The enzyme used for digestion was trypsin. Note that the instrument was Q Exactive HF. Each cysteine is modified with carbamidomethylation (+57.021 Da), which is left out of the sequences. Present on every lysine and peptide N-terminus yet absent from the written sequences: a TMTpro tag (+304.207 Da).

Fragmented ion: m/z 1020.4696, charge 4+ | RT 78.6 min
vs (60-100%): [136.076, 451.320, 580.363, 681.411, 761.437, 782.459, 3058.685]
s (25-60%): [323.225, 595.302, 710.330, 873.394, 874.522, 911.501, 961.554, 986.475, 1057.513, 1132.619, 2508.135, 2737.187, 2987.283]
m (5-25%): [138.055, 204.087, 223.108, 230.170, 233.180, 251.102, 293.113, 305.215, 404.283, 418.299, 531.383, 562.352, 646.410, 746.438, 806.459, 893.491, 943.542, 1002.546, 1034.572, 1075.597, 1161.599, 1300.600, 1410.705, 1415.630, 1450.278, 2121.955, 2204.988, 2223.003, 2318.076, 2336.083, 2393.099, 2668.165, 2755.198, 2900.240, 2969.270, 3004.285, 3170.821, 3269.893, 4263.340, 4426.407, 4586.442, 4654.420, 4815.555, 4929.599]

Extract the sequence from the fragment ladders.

Given a precursor m/z of 1020.4696 and a charge of 4+, the neutral mass equals 4077.849 Da.

y ladder as read from the C-terminus, with water plus a proton (19.018) as the base:
y1 451.320: +432.302 = K(+304.21)
y2 580.363: +129.043 = E
y3 681.411: +101.048 = T
y4 782.459: +101.048 = T
y5 911.501: +129.042 = E
y7 1161.599: +250.098 = a gap that could be S + Y
Remaining mass between the last y ion and MH+: 2917.26 = an unread stretch

b ladder, read from the N-terminal end, beginning with a proton (1.007):
b1 418.299: +417.292 = L/I with the terminal +304.21
b2 531.383: +113.084 = L/I
b3 646.410: +115.027 = D
b4 761.437: +115.027 = D
b5 874.522: +113.085 = L/I
b6 961.554: +87.032 = S
b7 1075.597: +114.043 = N
b8 1132.619: +57.022 = G
b10 1410.705: +278.086 = a gap that could be D + Y, or M + M(+15.99)
b 2121.955: +711.250 = an unread stretch
b 2223.003: +101.048 = T
b 2336.083: +113.080 = L/I
b 2393.099: +57.016 = G
b 2508.135: +115.036 = D
b 2668.165: +160.030 = C(+57.02)
b 2755.198: +87.033 = S

b 2755.198 plus y 1161.599 differs from the neutral mass plus two protons by 163.07 = Y

Putting the steps together: LLDDLSNG{278.086}{711.250}TLGDCSY{250.098}ETTEK. This is not a full sequence. L = Leu or Ile.

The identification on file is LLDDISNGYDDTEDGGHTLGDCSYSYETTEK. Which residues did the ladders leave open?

Gap 278.086 -> YD (278.090)
Gap 711.250 -> DTEDGGH (711.246)
Gap 250.098 -> SY (250.095)
The whole peptide comes to 4077.841 Da, against 4077.849 measured.

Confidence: 99%
Assignments: y1 at 451.32 | y2 at 580.36 | y3 at 681.41 | y4 at 782.46 | y5 at 911.50 | y7 at 1161.60 | y24 at 3004.29 | b1 at 418.30 | b2 at 531.38 | b3 at 646.41 | b4 at 761.44 | b5 at 874.52 | b6 at 961.55 | b7 at 1075.60 | b8 at 1132.62 | b10 at 1410.71 | b17 at 2121.96 | b18 at 2223.00 | b19 at 2336.08 | b20 at 2393.10 | b21 at 2508.14 | b22 at 2668.17 | b23 at 2755.20 | y2-H2O at 562.35 | y5-H2O at 893.49 | b6-H2O at 943.54 | b18-H2O at 2204.99 | b19-H2O at 2318.08 | b23-H2O at 2737.19 | b24-H2O at 2900.24 | b25-H2O at 2987.28 | SY-CO internal at 223.11 | SY internal at 251.10 | YE internal at 293.11 | imm. Y at 136.08 | whole tag at 305.22